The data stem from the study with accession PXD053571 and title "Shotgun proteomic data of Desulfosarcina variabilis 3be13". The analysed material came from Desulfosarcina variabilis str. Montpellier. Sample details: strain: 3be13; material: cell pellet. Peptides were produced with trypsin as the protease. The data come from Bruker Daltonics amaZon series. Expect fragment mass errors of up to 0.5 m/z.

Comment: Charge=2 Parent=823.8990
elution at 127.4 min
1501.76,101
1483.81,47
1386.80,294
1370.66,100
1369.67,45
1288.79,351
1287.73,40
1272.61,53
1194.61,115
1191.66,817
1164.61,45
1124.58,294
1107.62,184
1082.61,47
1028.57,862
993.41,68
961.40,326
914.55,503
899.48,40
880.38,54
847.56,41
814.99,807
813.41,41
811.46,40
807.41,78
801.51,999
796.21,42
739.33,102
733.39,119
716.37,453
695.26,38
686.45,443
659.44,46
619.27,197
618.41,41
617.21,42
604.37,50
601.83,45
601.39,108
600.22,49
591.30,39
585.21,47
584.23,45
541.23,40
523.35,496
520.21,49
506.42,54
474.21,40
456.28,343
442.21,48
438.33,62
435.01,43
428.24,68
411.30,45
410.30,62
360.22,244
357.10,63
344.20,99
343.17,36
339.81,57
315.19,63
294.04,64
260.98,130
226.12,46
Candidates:
1. LGGEVYNLDYYVNK (high, 99%)
Modifications: none
Formula: C76H111N17O24
Calculated mass: 1645.7988 Da
Precursor error: -9.3 ppm
Bond coverage: 10 of 13
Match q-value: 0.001
Order taken from the database: L1-G2, G3-E4, N13-K14
Assignments:
801.51  y6
1028.57  y8
1191.66  y9
814.99  prec-H2O²⁺
914.55  y7
523.35  y4
716.37  b7-NH3
686.45  y5
456.28  b5
961.40  b9
1386.80  b12
1124.58  b10
360.22  y3
619.27  b6
1107.62  b10-NH3
733.39  b7
601.39  b6-H2O
739.33  y12²⁺
428.24  a5
357.10  b4
438.33  b5-H2O
1272.61  y10-H2O
1483.81  b13-NH3
1369.67  b12-NH3
1287.73  b11
591.30  a6
343.17  y3-NH3